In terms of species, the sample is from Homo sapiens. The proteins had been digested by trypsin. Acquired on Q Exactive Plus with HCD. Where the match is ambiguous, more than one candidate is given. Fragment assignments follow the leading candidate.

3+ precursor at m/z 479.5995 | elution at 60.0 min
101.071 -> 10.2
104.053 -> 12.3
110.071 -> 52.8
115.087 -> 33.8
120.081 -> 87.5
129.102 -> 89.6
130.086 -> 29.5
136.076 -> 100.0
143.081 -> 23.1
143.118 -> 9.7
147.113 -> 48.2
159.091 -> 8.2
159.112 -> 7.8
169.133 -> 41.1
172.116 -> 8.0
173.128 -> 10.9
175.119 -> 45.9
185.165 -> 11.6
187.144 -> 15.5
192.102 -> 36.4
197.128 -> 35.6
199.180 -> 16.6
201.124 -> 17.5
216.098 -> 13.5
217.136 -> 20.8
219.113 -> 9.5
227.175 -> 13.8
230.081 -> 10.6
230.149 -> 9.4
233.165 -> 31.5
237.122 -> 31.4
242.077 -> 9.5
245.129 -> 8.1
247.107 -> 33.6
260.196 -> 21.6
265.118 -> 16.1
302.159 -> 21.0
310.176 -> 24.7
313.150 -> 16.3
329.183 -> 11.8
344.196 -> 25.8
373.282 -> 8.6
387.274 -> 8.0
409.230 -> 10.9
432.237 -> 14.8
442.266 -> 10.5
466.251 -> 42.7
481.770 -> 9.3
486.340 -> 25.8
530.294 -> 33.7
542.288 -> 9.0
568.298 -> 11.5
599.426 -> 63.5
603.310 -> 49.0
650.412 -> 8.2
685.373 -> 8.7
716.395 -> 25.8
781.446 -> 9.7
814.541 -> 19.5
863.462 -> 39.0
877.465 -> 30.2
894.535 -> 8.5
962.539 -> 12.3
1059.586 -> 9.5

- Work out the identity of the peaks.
  175.119 y1 +R, 409.230 y3 +PH, 466.251 y4 +G, 603.310 y5 +H, 302.159 y5++, 716.395 y6 +L, 863.462 y7 +F, 432.237 y7++, 962.539 y8 +V, 481.770 y8++, 1059.586 y9 +P, 530.294 y9++, 265.118 b2 +YT, 247.107 b2-H2O, 237.122 a2, 169.133 PV-CO internal, 197.128 PV internal, 344.196 PVF internal, 110.071 H immonium, 120.081 F immonium, 136.076 Y immonium

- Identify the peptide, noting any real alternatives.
  YTLPVFLHGPHR (prob. 0.99)

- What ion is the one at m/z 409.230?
  The m/z 409.230 peak is y3, meaning the last 3 residues (PHR), charge 1+.

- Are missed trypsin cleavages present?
  It has none.

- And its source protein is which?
  Mitochondrial coenzyme A diphosphatase NUDT8 (NUDT8, Q8WV74), residues 166 to 177.

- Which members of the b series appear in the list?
  b2.